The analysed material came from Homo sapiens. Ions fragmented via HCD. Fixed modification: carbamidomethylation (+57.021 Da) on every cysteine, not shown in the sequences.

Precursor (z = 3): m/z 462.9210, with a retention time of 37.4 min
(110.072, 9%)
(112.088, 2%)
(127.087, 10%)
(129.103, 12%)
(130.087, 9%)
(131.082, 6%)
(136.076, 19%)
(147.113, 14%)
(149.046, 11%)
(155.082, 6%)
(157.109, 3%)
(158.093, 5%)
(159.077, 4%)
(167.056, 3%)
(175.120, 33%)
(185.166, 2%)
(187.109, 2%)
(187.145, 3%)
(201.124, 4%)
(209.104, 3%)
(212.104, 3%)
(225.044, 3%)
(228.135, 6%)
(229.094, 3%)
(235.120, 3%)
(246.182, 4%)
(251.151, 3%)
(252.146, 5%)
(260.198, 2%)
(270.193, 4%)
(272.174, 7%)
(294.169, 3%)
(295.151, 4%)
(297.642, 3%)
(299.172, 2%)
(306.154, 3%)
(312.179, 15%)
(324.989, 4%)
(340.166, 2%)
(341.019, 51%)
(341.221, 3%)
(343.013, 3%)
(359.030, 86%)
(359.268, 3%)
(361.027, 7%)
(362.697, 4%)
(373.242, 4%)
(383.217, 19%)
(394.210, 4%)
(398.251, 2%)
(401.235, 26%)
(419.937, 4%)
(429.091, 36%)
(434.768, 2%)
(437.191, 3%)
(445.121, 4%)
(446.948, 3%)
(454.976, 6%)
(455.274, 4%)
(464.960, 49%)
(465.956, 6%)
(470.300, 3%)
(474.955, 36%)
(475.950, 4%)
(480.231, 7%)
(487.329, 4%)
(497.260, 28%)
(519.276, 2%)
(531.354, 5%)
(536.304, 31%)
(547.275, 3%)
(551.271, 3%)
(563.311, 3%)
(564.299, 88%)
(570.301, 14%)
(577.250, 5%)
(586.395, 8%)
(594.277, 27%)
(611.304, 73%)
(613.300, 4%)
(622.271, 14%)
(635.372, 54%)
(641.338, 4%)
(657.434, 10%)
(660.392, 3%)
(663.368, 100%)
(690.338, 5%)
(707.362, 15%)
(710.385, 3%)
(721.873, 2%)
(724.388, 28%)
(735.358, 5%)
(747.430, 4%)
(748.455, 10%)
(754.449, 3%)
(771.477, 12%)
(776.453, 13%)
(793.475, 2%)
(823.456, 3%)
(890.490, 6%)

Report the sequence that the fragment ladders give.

For precursor m/z 462.9210 and charge 3+: neutral mass 1385.741 Da.

Take water plus a proton (19.018) as the start and read the y series from the C-terminus:
y1 175.120: +156.102 = R
y2 312.179: +137.059 = H
y3 383.217: +71.038 = A
y4 497.260: +114.043 = N
y5 611.304: +114.044 = N
y6 724.388: +113.084 = L/I
y7 823.456: +99.068 = V
Final y -> MH+: 563.29 = unidentified residues

From the N-terminus, the b series, with one proton (1.007) as its origin:
b2 270.193: +269.186 = a gap that fits L/I + R (order open)
b3 401.235: +131.042 = M
b4 564.299: +163.064 = Y
b5 663.368: +99.069 = V
b6 776.453: +113.085 = L/I
b7 890.490: +114.037 = N

These singly charged ions give only part of the sequence: [269.186 Da]MYVLNNAHR. Each L may be isoleucine.

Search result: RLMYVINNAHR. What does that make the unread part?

The gap of 269.186 is RL, calculated 269.185.
Calculated mass 1385.735 Da; observed 1385.741 Da.

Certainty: very high
Peak annotations: {"663.368": "b5", "564.299": "b4", "611.304": "y5", "635.372": "a5", "175.120": "y1", "536.304": "a4", "497.260": "y4", "724.388": "y6", "594.277": "y5-NH3", "401.235": "b3", "383.217": "y3", "136.076": "immonium Y", "707.362": "y6-NH3", "312.179": "y2", "776.453": "b6", "748.455": "a6", "127.087": "b2-NH3^2", "110.072": "immonium H", "480.231": "y4-NH3", "228.135": "internal IN", "890.490": "b7", "158.093": "y1-NH3", "373.242": "a3", "270.193": "b2", "295.151": "y2-NH3", "362.697": "y6^2", "306.154": "y5^2", "297.642": "y5-NH3^2", "294.169": "y2-H2O", "157.109": "y1-H2O", "547.275": "b4-NH3", "229.094": "internal NN", "437.191": "internal NNAH", "823.456": "y7", "209.104": "internal AH", "112.088": "immonium R-NH3"}